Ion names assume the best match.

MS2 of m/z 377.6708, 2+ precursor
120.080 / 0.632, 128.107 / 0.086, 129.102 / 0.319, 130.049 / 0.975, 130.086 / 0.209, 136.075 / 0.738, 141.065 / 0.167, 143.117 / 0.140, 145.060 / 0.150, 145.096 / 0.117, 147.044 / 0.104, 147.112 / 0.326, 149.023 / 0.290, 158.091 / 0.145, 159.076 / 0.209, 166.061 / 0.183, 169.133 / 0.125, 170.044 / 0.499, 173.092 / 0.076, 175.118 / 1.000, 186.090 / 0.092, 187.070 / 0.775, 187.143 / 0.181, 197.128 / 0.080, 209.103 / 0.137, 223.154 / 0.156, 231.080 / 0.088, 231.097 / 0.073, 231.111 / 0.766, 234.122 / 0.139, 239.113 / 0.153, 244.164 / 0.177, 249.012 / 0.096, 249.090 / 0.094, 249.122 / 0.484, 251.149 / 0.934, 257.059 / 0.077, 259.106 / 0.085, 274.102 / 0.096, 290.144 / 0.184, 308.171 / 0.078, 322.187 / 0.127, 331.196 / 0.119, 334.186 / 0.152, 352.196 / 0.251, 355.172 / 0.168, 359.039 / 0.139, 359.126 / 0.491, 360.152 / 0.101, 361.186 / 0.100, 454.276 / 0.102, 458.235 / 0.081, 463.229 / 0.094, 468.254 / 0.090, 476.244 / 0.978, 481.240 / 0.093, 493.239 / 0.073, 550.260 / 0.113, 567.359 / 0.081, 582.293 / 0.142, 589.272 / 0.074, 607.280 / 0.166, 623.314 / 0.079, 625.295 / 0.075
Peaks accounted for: nothing assigned
Peptide: unidentified
Observed mass: 753.327 Da

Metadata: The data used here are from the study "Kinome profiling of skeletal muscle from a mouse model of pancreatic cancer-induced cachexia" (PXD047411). The material is from Mus musculus. The study examines how pancreatic cancer-induced cachexia changes the active kinome of skeletal muscle. Mice received orthotopic pancreatic cancer cells or a sham surgery. Quadriceps muscle was collected when tumour-bearing mice showed cachexia and was profiled by kinase inhibitor bead enrichment and LC-MS/MS. Recorded for this sample: strain: C57BL/6J; material: quadriceps muscle; extract: multiplexed kinase inhibitor bead enrichment. Enzyme used for proteolysis: trypsin. Fragmentation was carried out by HCD, with Q Exactive HF as the instrument.